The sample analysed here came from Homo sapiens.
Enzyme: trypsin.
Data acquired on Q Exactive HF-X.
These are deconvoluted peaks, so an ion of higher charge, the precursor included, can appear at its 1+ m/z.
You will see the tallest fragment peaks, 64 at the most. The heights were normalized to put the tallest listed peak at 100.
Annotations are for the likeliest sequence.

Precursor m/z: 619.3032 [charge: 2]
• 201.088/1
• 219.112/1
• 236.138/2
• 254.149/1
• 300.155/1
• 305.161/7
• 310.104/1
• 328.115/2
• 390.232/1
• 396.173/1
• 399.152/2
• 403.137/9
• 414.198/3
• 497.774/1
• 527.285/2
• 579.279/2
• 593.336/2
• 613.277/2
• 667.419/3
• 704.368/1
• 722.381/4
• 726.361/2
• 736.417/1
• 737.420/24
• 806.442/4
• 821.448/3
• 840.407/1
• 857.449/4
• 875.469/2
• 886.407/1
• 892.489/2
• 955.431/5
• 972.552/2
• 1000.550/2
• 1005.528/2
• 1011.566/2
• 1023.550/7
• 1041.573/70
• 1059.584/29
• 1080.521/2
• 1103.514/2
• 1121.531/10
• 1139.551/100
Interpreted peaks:
593.336 → y4
722.381 → y5 +E
821.448 → y6 +V
892.489 → y7 +A
390.232 → y3-NH3
704.368 → y5-H2O
875.469 → y7-NH3
328.115 → b3-H2O
399.152 → b4-H2O
Interpretation: ESEAVEWQQK(+4) [fairly confident, 90%]
Formula: C53H76[2H]4N14O20
Precursor error: -0.5 ppm
Bonds covered: 4 of 9
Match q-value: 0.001
Protein match: Moesin (MSN, P26038)
Species: Homo sapiens
Neutral mass: 1236.592 Da